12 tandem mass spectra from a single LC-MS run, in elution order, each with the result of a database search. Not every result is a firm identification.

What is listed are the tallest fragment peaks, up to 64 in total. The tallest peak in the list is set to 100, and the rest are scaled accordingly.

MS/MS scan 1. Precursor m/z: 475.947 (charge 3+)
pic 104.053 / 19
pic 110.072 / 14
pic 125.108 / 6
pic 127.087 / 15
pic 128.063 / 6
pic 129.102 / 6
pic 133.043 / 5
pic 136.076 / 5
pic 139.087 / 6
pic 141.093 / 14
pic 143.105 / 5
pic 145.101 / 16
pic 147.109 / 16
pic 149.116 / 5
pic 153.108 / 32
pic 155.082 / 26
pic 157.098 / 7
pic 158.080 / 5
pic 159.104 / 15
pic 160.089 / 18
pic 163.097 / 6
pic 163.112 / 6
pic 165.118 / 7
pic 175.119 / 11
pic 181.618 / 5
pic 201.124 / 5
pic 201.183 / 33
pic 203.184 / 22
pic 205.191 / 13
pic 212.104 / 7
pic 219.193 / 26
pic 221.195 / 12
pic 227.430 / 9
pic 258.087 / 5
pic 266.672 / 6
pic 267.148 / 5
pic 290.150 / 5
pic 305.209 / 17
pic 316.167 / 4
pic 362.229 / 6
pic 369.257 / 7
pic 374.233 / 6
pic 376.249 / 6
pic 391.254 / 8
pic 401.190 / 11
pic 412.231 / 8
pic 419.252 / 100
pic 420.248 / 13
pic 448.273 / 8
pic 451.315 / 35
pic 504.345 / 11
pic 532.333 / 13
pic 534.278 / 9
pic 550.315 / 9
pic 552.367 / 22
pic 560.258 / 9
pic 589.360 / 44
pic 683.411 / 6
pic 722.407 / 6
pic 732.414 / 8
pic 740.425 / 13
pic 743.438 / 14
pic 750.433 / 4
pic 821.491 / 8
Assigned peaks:
451.315  y1
552.367  y2
683.411  y3
740.425  y4
419.252  b1
532.333  b2
589.360  b3
743.438  b5
722.407  y4-H2O
391.254  a1
504.345  a2
212.104  internal GPG
104.053  imm(M)
305.209  cleaved tag
Top hit: [+304.2054]-NLGPGMTK[+304.2054]
Confidence: 0.99
Molecular formula: C48[13C]14H108N16[15N]2O17S; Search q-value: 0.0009; Stretches of unproven order: none

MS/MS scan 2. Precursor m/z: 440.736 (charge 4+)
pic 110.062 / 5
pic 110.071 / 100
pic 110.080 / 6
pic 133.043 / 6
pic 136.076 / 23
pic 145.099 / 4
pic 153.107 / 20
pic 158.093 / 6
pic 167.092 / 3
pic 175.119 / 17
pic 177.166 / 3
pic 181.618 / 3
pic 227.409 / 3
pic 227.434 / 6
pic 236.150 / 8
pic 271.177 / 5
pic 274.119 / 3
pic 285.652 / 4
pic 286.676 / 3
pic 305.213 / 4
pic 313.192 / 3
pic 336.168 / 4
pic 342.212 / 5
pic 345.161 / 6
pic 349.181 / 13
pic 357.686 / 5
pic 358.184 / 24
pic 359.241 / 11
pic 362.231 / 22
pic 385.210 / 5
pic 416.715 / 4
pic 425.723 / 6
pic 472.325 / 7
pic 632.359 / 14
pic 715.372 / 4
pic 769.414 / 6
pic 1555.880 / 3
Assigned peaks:
175.119  y1
359.241  y3
472.325  y4
632.359  y5
769.414  y6
385.210  y6++
362.231  b1
715.372  b4
358.184  b4++
158.093  y1-NH3
271.177  y2-NH3
342.212  y3-NH3
349.181  b4-H2O++
345.161  internal C[+57.0215]LA
110.071  imm(H)
133.043  imm(C(cam))
136.076  imm(Y)
305.213  cleaved tag
Top hit: [+304.2054]-GHTDYIHC[+57.0215]LALR
Confidence: 0.99
Molecular formula: C70[13C]7H122N23[15N]O21S; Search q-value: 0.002; Stretches of unproven order: H2-D4, Y5-I6, A10-L11

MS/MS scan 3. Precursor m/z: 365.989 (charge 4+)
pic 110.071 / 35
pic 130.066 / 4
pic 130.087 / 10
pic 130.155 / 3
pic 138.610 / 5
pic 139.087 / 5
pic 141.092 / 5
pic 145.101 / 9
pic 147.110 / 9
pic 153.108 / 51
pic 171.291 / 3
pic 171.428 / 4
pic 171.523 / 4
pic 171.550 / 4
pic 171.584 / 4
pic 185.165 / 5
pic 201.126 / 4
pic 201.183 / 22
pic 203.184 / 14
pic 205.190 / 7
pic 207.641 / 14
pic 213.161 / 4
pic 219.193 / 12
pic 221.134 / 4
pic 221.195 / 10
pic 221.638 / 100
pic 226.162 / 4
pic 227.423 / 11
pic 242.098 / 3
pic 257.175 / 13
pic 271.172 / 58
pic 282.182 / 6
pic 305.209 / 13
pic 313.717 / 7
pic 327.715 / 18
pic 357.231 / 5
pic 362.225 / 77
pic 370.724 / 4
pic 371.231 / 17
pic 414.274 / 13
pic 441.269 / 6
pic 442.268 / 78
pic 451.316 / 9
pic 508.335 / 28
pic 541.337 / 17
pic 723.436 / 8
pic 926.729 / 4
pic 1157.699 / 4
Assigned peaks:
451.316  y1
226.162  y1++
508.335  y2
442.268  b1
221.638  b1++
541.337  b2
271.172  b2++
327.715  b3++
371.231  b4++
723.436  b4-H2O
362.225  b4-H2O++
414.274  a1
185.165  internal VL-CO
213.161  internal VL
110.071  imm(H)
305.209  cleaved tag
Top hit: [+304.2054]-HVLSVLGK[+304.2054]
Confidence: 0.98
Molecular formula: C53[13C]14H117N17[15N]2O16; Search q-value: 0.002; Stretches of unproven order: V5-L6

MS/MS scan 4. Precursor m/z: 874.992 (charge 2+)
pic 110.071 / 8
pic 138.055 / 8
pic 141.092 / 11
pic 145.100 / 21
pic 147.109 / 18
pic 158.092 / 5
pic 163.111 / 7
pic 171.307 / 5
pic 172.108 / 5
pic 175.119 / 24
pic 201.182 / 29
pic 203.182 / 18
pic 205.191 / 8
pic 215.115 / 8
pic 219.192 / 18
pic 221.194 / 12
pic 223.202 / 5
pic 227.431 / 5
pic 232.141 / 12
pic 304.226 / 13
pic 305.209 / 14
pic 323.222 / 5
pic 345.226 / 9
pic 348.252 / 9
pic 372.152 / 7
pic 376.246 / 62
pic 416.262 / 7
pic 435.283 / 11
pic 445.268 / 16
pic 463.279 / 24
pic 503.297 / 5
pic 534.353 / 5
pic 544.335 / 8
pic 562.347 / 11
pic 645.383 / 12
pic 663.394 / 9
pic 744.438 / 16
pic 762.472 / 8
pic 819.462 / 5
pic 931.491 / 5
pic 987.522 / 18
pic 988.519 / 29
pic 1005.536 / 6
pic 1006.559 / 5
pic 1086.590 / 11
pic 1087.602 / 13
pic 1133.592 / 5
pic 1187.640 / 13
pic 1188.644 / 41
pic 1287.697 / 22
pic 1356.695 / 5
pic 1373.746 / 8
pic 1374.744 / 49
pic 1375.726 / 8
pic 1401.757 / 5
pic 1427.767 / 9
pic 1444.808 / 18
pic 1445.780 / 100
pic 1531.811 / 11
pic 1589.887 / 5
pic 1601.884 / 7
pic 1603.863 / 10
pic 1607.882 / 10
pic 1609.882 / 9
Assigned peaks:
175.119  y1
232.141  y2
345.226  y3
416.262  y4
503.297  y5
744.438  y7
987.522  y10
1086.590  y11
1187.640  y12
1373.746  y14
376.246  b1
463.279  b2
562.347  b3
663.394  b4
762.472  b5
1005.536  b8
1133.592  b9
158.092  y1-NH3
215.115  y2-NH3
1356.695  y14-NH3
445.268  b2-H2O
544.335  b3-H2O
645.383  b4-H2O
348.252  a1
435.283  a2
534.353  a3
372.152  internal GGEQ
1087.602  y11 iso1
Top hit: [+304.2054]-ASVTVGGEQISAIGR
Confidence: 0.99
Molecular formula: C67[13C]7H129N22[15N]O25; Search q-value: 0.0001; Stretches of unproven order: G6-E8

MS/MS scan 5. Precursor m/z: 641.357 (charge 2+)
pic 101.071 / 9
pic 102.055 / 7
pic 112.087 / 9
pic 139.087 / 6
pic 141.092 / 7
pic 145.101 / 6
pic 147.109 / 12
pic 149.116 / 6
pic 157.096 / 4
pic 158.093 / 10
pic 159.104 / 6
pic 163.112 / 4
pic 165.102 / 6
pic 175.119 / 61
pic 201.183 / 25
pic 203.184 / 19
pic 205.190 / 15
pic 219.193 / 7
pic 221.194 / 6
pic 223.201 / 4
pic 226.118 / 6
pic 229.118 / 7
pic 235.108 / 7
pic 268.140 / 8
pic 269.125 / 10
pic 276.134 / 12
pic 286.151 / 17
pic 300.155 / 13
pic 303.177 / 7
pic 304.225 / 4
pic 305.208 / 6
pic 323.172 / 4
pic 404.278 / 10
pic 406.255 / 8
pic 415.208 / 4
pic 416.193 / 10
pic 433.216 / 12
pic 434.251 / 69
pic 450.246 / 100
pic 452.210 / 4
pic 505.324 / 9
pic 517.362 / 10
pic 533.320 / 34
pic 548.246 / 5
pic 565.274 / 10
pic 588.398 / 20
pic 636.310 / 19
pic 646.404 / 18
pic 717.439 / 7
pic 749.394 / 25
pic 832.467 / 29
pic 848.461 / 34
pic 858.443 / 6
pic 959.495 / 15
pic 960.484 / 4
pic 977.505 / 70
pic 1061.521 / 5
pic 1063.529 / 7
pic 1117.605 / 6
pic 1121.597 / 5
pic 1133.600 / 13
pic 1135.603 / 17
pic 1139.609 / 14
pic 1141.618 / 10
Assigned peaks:
175.119  y1
303.177  y2
450.246  y3
565.274  y4
636.310  y5
749.394  y6
848.461  y7
434.251  b1
533.320  b2
646.404  b3
717.439  b4
832.467  b5
158.093  y1-NH3
286.151  y2-NH3
433.216  y3-NH3
548.246  y4-NH3
406.255  a1
505.324  a2
276.134  internal FQ
300.155  internal LAD
101.071  imm(Q)
102.055  imm(E)
112.087  imm(R-NH3)
Top hit: [+304.2054]-EVLADFQR
Confidence: 0.99
Molecular formula: C50[13C]7H92N15[15N]O17; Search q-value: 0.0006; Stretches of unproven order: none

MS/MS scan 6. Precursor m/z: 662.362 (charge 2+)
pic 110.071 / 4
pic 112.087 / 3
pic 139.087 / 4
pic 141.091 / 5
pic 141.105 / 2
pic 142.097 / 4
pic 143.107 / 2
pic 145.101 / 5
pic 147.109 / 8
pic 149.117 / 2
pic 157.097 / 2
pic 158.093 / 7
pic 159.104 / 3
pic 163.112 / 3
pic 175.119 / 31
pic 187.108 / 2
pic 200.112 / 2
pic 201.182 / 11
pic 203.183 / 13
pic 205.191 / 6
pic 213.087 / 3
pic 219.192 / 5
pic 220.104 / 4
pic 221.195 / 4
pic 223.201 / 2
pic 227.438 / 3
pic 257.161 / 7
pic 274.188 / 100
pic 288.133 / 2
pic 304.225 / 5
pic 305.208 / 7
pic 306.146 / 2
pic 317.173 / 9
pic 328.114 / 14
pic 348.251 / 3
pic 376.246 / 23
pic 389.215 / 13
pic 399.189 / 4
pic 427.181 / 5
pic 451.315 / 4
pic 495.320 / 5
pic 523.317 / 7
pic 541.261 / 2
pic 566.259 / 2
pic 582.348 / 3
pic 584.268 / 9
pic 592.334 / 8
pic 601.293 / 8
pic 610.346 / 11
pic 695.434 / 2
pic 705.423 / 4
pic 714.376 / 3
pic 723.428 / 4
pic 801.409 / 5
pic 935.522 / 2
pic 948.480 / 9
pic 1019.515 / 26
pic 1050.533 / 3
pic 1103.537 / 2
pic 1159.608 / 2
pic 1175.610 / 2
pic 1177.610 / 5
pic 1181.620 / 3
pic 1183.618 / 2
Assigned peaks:
175.119  y1
274.188  y2
389.215  y3
601.293  y5
714.376  y6
801.409  y7
948.480  y8
376.246  b1
523.317  b2
610.346  b3
723.428  b4
935.522  b6
1050.533  b7
158.093  y1-NH3
257.161  y2-NH3
584.268  y5-NH3
592.334  b3-H2O
705.423  b4-H2O
348.251  a1
495.320  a2
582.348  a3
695.434  a4
213.087  internal PD
328.114  internal PDD
427.181  internal PDDV
112.087  imm(R-NH3)
Top hit: [+304.2054]-AFSLPDDVR
Confidence: 0.99
Molecular formula: C52[13C]7H94N15[15N]O18; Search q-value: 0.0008; Stretches of unproven order: P5-D6

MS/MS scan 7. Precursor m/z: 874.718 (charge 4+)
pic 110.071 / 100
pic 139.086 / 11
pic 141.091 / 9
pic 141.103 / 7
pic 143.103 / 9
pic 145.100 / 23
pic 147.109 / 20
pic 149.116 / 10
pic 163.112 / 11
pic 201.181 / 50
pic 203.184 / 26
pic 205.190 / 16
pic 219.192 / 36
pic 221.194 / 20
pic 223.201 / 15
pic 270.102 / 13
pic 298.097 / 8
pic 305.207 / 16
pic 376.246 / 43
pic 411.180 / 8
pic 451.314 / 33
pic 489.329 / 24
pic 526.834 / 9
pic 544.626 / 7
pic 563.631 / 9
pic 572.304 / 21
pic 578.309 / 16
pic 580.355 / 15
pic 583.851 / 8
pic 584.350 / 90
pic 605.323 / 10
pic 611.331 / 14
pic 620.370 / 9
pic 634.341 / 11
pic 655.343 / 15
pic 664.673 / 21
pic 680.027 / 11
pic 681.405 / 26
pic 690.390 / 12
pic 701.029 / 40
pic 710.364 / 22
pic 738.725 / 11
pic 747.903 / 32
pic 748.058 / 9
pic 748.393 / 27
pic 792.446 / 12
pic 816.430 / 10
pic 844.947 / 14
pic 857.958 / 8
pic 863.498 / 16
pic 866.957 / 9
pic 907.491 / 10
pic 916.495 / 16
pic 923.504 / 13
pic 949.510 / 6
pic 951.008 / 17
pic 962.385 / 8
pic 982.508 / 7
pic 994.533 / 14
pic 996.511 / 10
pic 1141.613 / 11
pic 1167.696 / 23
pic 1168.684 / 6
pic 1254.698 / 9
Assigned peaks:
451.314  y1
580.355  y2
681.405  y3
923.504  y5
994.533  y6
1141.613  y7
1254.698  y8
376.246  b1
489.329  b2
620.370  b3
526.834  b4++
1167.696  b5
584.350  b5++
690.390  b7++
747.903  b8++
816.430  b9++
544.626  b9+++
866.957  b10++
578.309  b10+++
916.495  b11++
611.331  b11+++
996.511  b12++
664.673  b12+++
710.364  b13+++
748.058  b14+++
792.446  y4-NH3
857.958  b10-H2O++
907.491  b11-H2O++
270.102  internal C[+57.0215]H-CO
298.097  internal C[+57.0215]H
411.180  internal C[+57.0215]HL
110.071  imm(H)
Top hit: [+304.2054]-AIMK[+304.2054]DPDDHTVC[+57.0215]HLLFANQTEK[+304.2054]
Confidence: 0.99
Molecular formula: C132[13C]21H247N40[15N]3O45S2; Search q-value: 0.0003; Stretches of unproven order: P6-D7, N18-Q19

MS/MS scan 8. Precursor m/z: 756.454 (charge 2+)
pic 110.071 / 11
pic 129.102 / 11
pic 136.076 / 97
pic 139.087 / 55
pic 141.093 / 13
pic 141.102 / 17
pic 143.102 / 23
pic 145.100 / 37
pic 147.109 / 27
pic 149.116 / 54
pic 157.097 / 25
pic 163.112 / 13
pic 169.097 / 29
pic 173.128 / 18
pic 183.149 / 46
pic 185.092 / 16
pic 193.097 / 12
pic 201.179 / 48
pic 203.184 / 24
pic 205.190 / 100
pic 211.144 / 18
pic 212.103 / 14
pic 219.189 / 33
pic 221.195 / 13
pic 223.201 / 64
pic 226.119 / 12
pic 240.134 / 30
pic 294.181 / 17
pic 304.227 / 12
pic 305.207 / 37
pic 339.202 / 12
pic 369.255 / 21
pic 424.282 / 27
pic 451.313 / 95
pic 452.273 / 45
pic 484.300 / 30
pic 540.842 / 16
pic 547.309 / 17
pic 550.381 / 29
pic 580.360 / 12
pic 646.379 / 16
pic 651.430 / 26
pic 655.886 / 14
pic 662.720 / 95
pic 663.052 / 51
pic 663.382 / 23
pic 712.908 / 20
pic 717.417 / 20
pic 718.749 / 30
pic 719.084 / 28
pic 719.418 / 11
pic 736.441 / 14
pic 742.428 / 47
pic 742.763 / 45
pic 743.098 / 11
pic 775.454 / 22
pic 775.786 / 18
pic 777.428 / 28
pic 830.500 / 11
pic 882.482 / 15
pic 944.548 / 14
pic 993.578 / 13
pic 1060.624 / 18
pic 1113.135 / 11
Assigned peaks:
451.313  y1
580.360  y2
736.441  y4
1060.624  y7
452.273  b1
663.382  b3
719.418  y4-NH3
424.282  a1
305.207  cleaved tag
Top hit: [+304.2054]-FPNIGVEK[+304.2054]
Confidence: 0.90
Molecular formula: C56[13C]14H114N16[15N]2O18; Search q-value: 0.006; Stretches of unproven order: P2-N3, G5-V6

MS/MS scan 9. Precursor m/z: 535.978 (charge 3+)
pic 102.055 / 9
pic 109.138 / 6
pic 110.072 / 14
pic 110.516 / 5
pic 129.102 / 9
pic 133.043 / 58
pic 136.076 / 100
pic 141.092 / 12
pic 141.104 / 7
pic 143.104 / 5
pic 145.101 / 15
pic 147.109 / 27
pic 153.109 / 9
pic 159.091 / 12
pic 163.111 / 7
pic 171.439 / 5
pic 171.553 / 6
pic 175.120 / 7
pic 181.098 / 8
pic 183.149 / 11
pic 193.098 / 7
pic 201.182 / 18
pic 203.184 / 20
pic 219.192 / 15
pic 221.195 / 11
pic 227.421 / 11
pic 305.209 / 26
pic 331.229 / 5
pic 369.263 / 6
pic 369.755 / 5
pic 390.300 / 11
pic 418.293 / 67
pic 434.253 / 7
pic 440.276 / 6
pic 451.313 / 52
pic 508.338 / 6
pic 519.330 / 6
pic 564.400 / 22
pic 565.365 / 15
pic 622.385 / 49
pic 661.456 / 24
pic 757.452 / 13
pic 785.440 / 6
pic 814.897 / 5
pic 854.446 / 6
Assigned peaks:
451.313  y1
564.400  y2
661.456  y3
331.229  y3++
418.293  b1
565.365  b2
622.385  b3
785.440  b4
390.300  a1
757.452  a4
133.043  imm(C(cam))
136.076  imm(Y)
305.209  cleaved tag
Top hit: [+304.2054]-LFGYC[+57.0215]PLK[+304.2054]
Confidence: 0.99
Molecular formula: C62[13C]14H120N16[15N]2O17S; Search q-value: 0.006; Stretches of unproven order: none

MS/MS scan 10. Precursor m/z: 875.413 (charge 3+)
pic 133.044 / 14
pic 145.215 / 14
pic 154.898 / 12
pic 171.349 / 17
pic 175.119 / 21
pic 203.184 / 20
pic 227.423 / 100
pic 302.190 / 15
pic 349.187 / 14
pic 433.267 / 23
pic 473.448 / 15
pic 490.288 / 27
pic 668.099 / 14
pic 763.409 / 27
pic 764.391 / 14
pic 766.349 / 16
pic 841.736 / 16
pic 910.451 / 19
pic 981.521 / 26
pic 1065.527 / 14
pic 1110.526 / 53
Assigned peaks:
175.119  y1
349.187  y3
766.349  y7
433.267  b1
490.288  b2
763.409  b4
981.521  b6
133.044  imm(C(cam))
Top hit: [+304.2054]-QGLC[+57.0215]FAEVLQTM[+15.9949]C[+57.0215]QMASSSR
Confidence: 0.75
Lower-ranked matches: [+304.2054]-QGLC[+57.0215]FAEVLQTMC[+57.0215]QM[+15.9949]ASSSR (0.15)
Localization is not certain.

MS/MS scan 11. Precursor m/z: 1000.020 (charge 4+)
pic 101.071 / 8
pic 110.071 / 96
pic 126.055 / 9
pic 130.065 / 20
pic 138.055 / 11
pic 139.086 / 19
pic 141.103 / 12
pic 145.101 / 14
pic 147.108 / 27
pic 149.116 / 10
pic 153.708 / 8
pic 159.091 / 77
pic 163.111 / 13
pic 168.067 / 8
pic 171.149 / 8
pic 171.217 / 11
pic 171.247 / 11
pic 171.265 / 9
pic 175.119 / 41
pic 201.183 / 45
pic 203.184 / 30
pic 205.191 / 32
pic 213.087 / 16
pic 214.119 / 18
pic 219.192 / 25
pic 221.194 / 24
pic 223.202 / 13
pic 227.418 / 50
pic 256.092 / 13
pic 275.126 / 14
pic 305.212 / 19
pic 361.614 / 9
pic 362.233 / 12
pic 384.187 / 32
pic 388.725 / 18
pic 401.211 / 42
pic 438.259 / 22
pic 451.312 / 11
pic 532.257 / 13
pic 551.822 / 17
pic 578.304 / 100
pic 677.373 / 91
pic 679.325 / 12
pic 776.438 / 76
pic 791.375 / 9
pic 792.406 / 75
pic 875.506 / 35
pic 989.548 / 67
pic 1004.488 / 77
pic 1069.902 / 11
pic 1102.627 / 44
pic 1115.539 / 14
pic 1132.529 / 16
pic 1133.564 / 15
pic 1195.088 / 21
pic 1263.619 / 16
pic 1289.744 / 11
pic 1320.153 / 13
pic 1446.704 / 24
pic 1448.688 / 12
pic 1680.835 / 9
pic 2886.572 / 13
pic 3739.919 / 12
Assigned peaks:
175.119  y1
401.211  y3
532.257  y4
679.325  y5
792.406  y6
1004.488  y8
1132.529  y9
1446.704  y11
362.233  b1
578.304  b3
677.373  b4
776.438  b5
875.506  b6
989.548  b7
1102.627  b8
384.187  y3-NH3
1115.539  y9-NH3
213.087  internal PD
214.119  internal VN
275.126  internal HH
101.071  imm(Q)
110.071  imm(H)
159.091  imm(W)
305.212  cleaved tag
Top hit: [+304.2054]-GTDVVVNLWALHHNEK[+304.2054]EWQQPDLFMPER
Confidence: 0.99
Molecular formula: C167[13C]14H274N48[15N]2O50S; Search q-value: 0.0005; Stretches of unproven order: T2-D3, W9-E17, W18-Q19, P21-D22, P26-E27

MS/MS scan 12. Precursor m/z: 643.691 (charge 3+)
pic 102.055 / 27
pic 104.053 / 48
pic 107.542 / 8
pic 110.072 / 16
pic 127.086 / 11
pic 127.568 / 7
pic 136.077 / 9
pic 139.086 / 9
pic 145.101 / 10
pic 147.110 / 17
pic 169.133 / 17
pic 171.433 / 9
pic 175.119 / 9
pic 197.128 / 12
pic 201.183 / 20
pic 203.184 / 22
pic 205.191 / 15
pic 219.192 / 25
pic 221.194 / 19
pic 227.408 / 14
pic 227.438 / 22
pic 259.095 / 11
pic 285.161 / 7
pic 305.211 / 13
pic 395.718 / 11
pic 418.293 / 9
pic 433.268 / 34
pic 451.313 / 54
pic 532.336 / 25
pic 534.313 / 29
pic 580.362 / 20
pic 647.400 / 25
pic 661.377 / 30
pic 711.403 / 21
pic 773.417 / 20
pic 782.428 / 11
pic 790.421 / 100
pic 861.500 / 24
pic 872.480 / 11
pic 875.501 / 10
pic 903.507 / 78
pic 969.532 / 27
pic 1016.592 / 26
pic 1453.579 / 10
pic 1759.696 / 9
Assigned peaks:
451.313  y1
580.362  y2
711.403  y3
782.428  y4
433.268  b1
532.336  b2
661.377  b3
790.421  b4
903.507  b5
1016.592  b6
102.055  imm(E)
104.053  imm(M)
305.211  cleaved tag
Top hit: [+304.2054]-QVEELLMAMEK[+304.2054]
Confidence: 0.99
Molecular formula: C70[13C]14H145N19[15N]2O25S2; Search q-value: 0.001; Stretches of unproven order: none

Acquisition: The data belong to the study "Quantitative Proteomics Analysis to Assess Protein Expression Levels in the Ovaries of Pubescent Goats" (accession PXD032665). Sample origin: Capra hircus. Experimental condition: strain: Anhui white goat; material: ovary; itraq mix: prepubertal and pubertal ovaries. Proteins were proteolysed with trypsin. Run on Q Exactive HF.